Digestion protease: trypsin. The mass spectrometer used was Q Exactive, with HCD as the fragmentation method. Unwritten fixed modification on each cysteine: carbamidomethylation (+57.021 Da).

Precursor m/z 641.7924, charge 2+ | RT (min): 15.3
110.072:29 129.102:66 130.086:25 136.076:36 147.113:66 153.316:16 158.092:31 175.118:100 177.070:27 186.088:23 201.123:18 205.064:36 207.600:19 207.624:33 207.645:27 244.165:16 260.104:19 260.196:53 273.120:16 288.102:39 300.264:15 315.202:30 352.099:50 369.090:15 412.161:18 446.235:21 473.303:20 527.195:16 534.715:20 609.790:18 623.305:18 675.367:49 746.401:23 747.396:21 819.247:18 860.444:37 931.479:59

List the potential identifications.
M[+15.9949]GM[+15.9949]ANASDNVLK (confidence 99%)

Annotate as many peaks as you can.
{"147.113": "y1", "129.102": "y1-H2O", "931.479": "y9", "260.196": "y2", "352.099": "b3", "675.367": "y6", "288.102": "b3-CH4SO", "860.444": "y8", "205.064": "b2", "177.070": "a2", "130.086": "y1-NH3", "746.401": "y7", "473.303": "y4", "609.790": "p-CH4SO^2", "273.120": "int(NAS)"}